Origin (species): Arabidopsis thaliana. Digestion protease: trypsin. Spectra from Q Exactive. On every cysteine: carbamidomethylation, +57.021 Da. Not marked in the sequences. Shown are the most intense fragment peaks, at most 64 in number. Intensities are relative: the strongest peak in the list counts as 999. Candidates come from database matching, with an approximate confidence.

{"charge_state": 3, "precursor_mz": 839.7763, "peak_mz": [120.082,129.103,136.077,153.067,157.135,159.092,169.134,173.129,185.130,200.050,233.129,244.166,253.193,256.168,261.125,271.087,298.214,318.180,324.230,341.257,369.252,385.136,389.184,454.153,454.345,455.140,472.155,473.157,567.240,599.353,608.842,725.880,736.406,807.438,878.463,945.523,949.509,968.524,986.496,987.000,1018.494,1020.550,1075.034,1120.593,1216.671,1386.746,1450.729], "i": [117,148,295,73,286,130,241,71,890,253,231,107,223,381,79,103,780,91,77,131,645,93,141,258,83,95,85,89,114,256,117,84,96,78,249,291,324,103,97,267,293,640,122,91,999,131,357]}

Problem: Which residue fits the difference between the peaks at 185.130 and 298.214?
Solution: The gap amounts to 113.084; the matching residue is leucine or isoleucine (L/I) at residue mass 113.084.

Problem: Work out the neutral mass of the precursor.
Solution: The m/z less the proton mass (1.00728), all multiplied by 3, is 2516.307 Da.

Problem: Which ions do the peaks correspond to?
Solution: 736.406 y6 | 807.438 y7 | 878.463 y8 | 949.509 y9 | 1020.550 y10 | 1216.671 y12 | 608.842 y12^2 | 1450.729 y14 | 725.880 y14^2 | 1018.494 y20^2 | 1075.034 y21^2 | 185.130 b2 | 298.214 b3 | 369.252 b4 | 968.524 b10 | 129.103 y1-H2O | 1386.746 y14-CH4SO | 986.496 y20-CH4SO^2 | 157.135 a2 | 341.257 a4 | 256.168 ALA internal | 120.082 imm. F

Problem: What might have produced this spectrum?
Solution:
#1 LALALGDENAVSM(ox)PVAAAANEAFKK, probability 0.99

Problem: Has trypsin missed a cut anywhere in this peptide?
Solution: 1, namely after K24.

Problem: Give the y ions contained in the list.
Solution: y6, y7, y8, y9, y10, y12, y14, y20 and y21.

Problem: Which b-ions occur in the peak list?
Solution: b2, b3, b4 and b10.

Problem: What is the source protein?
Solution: Glyoxylate/succinic semialdehyde reductase 1 (GLYR1, Q9LSV0), residues 242 to 266; the same sequence is also encoded elsewhere (other genes: 1).